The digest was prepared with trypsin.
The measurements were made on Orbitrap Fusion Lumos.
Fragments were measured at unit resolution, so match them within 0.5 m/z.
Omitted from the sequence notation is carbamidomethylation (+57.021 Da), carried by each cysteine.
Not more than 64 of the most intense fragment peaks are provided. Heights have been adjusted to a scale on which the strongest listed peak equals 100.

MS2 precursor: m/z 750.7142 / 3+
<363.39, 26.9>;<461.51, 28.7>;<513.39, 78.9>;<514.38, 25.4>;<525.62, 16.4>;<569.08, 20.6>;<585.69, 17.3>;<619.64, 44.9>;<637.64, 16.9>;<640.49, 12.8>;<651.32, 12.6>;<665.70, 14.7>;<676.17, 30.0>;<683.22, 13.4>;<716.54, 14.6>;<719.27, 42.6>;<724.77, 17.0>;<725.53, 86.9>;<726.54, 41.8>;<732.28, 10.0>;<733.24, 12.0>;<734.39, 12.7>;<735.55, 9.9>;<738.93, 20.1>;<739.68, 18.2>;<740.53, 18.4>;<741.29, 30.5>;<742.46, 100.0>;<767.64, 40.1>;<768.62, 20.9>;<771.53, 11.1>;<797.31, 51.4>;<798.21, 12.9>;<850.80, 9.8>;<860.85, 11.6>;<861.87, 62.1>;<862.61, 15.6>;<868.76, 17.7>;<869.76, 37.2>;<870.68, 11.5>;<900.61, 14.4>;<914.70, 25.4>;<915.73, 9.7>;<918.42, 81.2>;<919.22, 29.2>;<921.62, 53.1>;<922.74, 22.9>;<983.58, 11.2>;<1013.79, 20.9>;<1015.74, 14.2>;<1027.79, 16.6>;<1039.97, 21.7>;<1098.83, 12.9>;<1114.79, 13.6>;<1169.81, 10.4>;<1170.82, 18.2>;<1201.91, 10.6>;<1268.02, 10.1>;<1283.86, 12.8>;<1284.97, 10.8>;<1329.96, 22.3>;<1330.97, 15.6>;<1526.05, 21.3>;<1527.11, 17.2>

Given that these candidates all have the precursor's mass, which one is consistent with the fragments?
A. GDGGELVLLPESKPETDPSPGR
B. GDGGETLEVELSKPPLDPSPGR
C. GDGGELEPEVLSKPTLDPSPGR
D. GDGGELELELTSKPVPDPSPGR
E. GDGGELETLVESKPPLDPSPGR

It's D: GDGGELELELTSKPVPDPSPGR.

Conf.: 0.99
Matched peaks: 363.39 [y7++] | 461.51 [y9++] | 513.39 [y5+] | 514.38 [y5+ 13C] | 525.62 [y10++] | 569.08 [y11++] | 619.64 [y12++] | 640.49 [b7-H2O+] | 665.70 [b13++] | 676.17 [y13++] | 725.53 [y7+] | 726.54 [y7+ 13C] | 740.53 [y14++] | 771.53 [b8+] | 797.31 [y15++] | 860.85 [b17-H2O++] | 861.87 [y16++] | 869.76 [b17++] | 900.61 [b9+] | 918.42 [y17++ or b18++] | 921.62 [y9+] | 922.74 [y9+ 13C] | 1013.79 [b10+] | 1039.97 [y20++] | 1114.79 [b11+] | 1201.91 [b12+] | 1329.96 [b13+] | 1330.97 [b13+ 13C] | 1526.05 [b15+] | 1527.11 [b15+ 13C]